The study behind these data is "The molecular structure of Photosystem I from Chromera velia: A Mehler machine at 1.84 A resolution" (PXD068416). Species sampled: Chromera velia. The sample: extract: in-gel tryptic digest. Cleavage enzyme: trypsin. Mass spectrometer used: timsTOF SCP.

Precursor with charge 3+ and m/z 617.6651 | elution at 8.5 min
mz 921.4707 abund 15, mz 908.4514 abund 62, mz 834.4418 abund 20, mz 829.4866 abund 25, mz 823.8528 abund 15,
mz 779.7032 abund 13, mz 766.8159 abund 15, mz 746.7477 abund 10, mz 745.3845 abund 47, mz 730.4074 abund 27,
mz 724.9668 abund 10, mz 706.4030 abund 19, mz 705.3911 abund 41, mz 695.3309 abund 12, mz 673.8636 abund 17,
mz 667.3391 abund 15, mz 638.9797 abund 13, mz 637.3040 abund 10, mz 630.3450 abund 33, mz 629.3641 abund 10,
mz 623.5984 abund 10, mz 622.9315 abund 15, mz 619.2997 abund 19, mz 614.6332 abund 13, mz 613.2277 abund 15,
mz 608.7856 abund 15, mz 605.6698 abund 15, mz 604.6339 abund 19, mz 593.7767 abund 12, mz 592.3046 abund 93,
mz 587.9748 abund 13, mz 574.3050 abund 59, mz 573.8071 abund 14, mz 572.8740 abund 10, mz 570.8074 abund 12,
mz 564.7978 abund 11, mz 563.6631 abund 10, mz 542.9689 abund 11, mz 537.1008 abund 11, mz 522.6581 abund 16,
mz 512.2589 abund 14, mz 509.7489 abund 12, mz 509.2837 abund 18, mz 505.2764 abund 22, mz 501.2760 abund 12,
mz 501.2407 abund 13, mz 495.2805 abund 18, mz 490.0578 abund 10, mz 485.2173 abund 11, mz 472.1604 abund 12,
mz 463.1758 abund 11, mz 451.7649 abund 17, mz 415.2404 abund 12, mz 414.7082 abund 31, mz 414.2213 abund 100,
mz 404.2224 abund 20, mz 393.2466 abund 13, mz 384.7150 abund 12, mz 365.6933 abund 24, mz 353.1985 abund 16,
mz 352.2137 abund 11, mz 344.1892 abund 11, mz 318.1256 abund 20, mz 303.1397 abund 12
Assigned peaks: y6-H2O++ 344.19, y6++ 353.20, y3 404.22, b8++ 415.24, y4 505.28, b10++ 509.28, b11-H2O++ 564.80, b11++ 573.81, y5-H2O 574.31, y5 592.30, b6 629.36, b12++ 630.35, b13++ 673.86, y6 705.39, b7 730.41, b8 829.49, y7 834.44, y8 921.47
Assignment: SKGKDITVTSELSTTQR
Match confidence: 99%
Chemical formula: C76H135N23O30; Calculated mass: 1849.9745 Da; Mass error: -0.6 ppm; Intensity explained: 37%; Cleavages seen: 9 of 16; Neutral mass: 1849.973 Da